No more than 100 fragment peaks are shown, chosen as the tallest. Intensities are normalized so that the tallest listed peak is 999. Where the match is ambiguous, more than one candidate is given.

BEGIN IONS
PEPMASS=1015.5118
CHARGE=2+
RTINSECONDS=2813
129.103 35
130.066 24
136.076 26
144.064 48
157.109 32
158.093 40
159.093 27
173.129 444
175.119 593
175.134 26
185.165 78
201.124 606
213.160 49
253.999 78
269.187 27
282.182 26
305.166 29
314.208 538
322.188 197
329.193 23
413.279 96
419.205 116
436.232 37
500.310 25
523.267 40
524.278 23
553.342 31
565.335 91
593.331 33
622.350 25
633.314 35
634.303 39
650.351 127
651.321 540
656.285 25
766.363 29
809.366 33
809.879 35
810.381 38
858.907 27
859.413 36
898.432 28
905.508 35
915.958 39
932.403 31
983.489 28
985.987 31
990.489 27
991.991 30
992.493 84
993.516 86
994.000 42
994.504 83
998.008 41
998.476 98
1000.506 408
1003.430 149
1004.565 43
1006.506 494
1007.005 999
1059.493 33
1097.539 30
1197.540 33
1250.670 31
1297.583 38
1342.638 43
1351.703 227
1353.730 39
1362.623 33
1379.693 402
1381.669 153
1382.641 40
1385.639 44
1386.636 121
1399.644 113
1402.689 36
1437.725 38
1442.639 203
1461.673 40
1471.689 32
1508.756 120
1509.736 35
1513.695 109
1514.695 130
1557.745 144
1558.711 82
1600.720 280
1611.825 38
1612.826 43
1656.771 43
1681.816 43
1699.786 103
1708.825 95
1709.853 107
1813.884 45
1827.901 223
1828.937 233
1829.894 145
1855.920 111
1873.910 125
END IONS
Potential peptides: unknown
Observed mass: 2029.009 Da

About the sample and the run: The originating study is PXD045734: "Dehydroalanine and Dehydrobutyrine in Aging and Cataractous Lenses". This sample is of Homo sapiens origin. Experimental condition: material: lens fiber cells; extract: urea-insoluble fraction. Peptides were produced with trypsin as the protease. The instrument was Q Exactive, and the fragmentation method was HCD.